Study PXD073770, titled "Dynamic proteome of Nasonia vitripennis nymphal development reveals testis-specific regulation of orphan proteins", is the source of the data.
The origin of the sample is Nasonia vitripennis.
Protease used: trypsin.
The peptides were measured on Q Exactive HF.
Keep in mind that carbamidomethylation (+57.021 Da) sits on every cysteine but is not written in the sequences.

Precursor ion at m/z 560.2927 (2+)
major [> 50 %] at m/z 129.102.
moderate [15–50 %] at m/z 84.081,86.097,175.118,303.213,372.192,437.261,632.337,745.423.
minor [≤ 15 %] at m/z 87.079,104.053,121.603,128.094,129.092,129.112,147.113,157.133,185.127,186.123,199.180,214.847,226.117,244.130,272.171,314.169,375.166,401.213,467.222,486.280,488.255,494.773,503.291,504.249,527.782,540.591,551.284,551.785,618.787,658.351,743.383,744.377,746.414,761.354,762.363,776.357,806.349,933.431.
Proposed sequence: MDKLEAEKR
How sure: very high
Mods: none
Precursor error: -4.1 ppm
Share of listed intensity explained: 45%
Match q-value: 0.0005
Source protein: Coiled-coil domain-containing protein 6 (A0A7M7Q5J5)
Position in protein: 194-202
Ion assignments: 175.118: y1 | 303.213: y2 | 503.291: y4 | 632.337: y5 | 745.423: y6 | 437.261: y7++ | 494.773: y8++ | 375.166: b3 | 488.255: b4 | 551.284: precursor-H2O++ | 551.785: precursor-NH3++ | 314.169: int. LEA | 84.081: Imm-K-NH3 | 86.097: Imm-L/I | 104.053: Imm-M | 129.112: Imm-R